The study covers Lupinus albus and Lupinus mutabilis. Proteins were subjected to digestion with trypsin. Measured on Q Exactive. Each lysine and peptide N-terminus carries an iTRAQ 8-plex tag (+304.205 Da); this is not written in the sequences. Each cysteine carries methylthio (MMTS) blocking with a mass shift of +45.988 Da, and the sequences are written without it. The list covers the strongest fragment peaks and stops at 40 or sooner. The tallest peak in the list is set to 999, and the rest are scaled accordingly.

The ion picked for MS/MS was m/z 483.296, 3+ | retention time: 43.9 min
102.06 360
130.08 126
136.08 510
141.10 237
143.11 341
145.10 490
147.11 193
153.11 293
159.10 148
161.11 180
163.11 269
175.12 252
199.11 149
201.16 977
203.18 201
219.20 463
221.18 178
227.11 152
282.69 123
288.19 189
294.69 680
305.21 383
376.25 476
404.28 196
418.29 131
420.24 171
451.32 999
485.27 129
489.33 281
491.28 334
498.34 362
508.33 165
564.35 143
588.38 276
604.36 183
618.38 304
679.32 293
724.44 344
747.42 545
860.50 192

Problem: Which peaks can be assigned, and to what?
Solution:
y1+ +K	451.32
y2+ +H	588.38
y2++	294.69
b1+ +A	376.25
b2+ +L	489.33
b3+ +E	618.38
b4+ +E	747.42
b5+ +L	860.50
precursor++	724.44
cleaved tag	305.21

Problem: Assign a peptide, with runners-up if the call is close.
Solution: ALEELHK, secure, 99%

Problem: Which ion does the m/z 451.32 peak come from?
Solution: m/z 451.32 = y1+; the last residue (K), charge 1+.